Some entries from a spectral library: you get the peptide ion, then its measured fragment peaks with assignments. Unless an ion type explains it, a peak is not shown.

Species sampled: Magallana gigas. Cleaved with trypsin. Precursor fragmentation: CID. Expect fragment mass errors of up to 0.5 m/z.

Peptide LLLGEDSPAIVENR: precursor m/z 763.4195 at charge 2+
  289.30 14 y2
  418.29 40 y3
  517.36 100 y4
  518.32 8 y4 iso1
  526.31 6 b5
  630.43 15 y5
  641.37 33 b6
  650.51 86 y12 2+
  710.35 11 b7-H2O
  754.46 18 prec-H2O 2+
  798.52 66 y7
  799.49 9 y7 iso1
  885.65 42 y8
  886.61 10 y8 iso1
  896.57 10 b9
  1000.53 54 y9
  1001.64 6 y9 iso1
  1009.48 56 b10
  1010.49 9 b10 iso1
  1090.56 7 b11-H2O
  1108.54 31 b11
  1109.57 5 b11 iso1
  1129.57 12 y10
  1186.62 43 y11
  1187.75 9 y11 iso1
  1299.60 12 y12
Confidence: 0.99

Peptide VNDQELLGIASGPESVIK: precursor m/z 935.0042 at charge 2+
  446.36 3 y4
  557.34 4 y5-H2O
  672.46 10 y6
  699.40 4 b6
  729.45 61 y7
  730.54 14 y7 iso1
  794.36 5 b7-H2O
  795.38 14 b7-NH3
  796.46 4 b7-NH3 iso1
  812.41 22 b7
  813.48 6 b7 iso1
  816.50 53 y8
  817.50 14 y8 iso1
  851.48 3 b8-H2O
  852.49 6 b8-NH3
  869.47 11 b8
  887.54 100 y9
  888.52 33 y9 iso1
  954.44 5 a9
  964.49 9 b9-H2O
  965.50 18 b9-NH3
  966.57 5 b9-NH3 iso1
  982.42 47 b9
  983.57 17 b9 iso1
  1000.52 17 y10
  1001.66 4 y10 iso1
  1035.48 4 b10-H2O
  1036.48 7 b10-NH3
  1037.62 3 b10-NH3 iso1
  1039.64 4 y11-H2O
  1053.50 19 b10
  1054.48 10 b10 iso1
  1057.58 61 y11
  1058.69 24 y11 iso1
  1122.42 16 b11-H2O
  1140.50 22 b11
  1141.50 9 b11 iso1
  1170.58 18 y12
  1179.51 3 b12-H2O
  1197.52 6 b12
  1283.76 7 y13
  1284.72 4 y13 iso1
  1423.57 4 b14
  1609.60 5 b16
  1722.71 10 b17
  1723.74 7 b17 iso1
Confidence: 0.99

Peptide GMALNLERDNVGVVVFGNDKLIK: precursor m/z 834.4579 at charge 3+
  373.41 15 y3
  501.49 14 y4 or y14 3+
  635.93 20 b12 2+ or y12-H2O 2+
  645.26 15 y12 2+
  685.26 49 b13 2+
  730.53 14 y6
  734.82 24 b14 2+
  784.28 20 b15 2+
  787.54 85 y7
  788.52 42 y7 iso1
  917.50 16 y8-NH3
  934.51 100 y8
  935.63 44 y8 iso1
  1033.60 74 y9
  1034.68 33 y9 iso1
  1065.43 16 y19 2+ or b20 2+
  1121.92 59 y20 2+ or b21 2+
  1132.73 39 y10
  1133.71 19 y10 iso1
  1178.09 45 b22 2+
  1213.55 30 b11
  1214.63 18 b11 iso1
  1270.55 16 b12
  1369.64 32 b13
  1370.72 23 b13 iso1
  1468.68 22 b14
  1469.78 15 b14 iso1
  1567.72 19 b15
Confidence: 0.99

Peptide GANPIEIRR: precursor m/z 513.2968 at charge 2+
  175.13 24 y1
  243.16 3 b3
  314.33 3 y2-NH3
  323.21 3 b4-NH3
  340.26 9 b4
  392.49 100 y6 2+
  427.40 9 y3-NH3
  428.42 3 y3-NH3 iso1
  436.31 5 b5-NH3
  444.39 40 y3
  445.40 9 y3 iso1
  449.56 37 y7 2+
  484.87 4 y8 2+
  504.18 25 prec-H2O 2+
  556.43 17 y4-NH3
  557.49 3 y4-NH3 iso1
  565.30 15 b6-NH3
  566.41 3 b6-NH3 iso1
  573.48 9 y4
  582.34 9 b6
  669.50 9 y5-NH3
  686.53 4 y5
  766.54 37 y6-NH3
  767.54 12 y6-NH3 iso1
  783.56 10 y6
  784.55 5 y6 iso1
  851.49 38 b8
  852.55 14 b8 iso1
Confidence: 0.99

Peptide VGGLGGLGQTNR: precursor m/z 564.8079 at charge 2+
  214.16 7 b3
  272.26 4 y2-NH3
  289.22 6 y2
  299.27 20 a4
  356.38 8 a5
  384.21 5 b5
  390.27 18 y3
  441.37 5 b6
  458.45 11 y9 2+
  486.97 23 y10 2+
  515.52 12 y11 2+
  518.43 14 y4
  536.40 33 b7-H2O
  537.44 8 b7-H2O iso1
  554.43 28 b7
  555.76 56 prec-H2O 2+
  575.44 71 y5
  576.43 13 y5 iso1
  593.44 8 b8-H2O
  688.41 16 y6
  689.53 4 y6 iso1
  721.47 8 b9-H2O
  739.47 5 b9
  745.51 38 y7
  746.51 9 y7 iso1
  802.52 100 y8
  803.49 21 y8 iso1
  822.55 3 b10-H2O
Confidence: 0.99